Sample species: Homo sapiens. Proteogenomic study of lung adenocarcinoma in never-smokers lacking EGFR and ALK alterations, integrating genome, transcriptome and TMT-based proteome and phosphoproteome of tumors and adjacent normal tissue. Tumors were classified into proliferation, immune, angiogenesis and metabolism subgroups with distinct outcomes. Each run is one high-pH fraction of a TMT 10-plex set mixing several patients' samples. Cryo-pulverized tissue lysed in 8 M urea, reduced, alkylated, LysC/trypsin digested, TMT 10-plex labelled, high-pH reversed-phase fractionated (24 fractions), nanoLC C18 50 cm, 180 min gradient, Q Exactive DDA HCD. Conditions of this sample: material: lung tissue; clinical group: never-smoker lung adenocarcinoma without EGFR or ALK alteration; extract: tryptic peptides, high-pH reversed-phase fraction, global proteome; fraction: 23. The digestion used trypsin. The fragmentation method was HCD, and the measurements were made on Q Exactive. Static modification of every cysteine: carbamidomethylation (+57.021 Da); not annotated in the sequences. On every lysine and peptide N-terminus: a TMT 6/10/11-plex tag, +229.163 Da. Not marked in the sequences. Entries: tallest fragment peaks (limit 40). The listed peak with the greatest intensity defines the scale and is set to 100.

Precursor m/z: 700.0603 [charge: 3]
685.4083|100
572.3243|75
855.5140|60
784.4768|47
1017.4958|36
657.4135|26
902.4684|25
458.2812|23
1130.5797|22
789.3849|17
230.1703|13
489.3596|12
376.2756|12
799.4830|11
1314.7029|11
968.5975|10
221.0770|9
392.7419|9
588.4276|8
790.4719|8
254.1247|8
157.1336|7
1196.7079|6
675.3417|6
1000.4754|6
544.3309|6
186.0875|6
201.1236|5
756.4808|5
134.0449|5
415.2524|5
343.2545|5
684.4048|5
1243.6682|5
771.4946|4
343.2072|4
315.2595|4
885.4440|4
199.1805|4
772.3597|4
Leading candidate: LDNLVAILDINRLGQSD
Confidence in the match: 99%
Elemental formula: C88[13C]4H157N24[15N]O30 | Mass error: -2.0 ppm | Explained intensity: 85% | Source protein: Transketolase (TKT, P29401) | Organism: Homo sapiens | Measured neutral mass: 2097.159 Da | Peptide ends: one end was not made by the enzyme
Assigned peaks: y1 134.04, int GQ 186.09, y2 221.08, intact tag 230.17, a1 315.26, b1 343.25, b2 458.28, a3 544.33, b3 572.32, a4 657.41, y6 675.34, b4 685.41, a5 756.48, y7-NH3 772.36, b5 784.48, y7 789.38, b12 2+ 790.47, b6 855.51, y8-NH3 885.44, y8 902.47, b7 968.60, y9-NH3 1000.48, y9 1017.50, y10 1130.58, b9 1196.71, y11 1243.67, y12 1314.70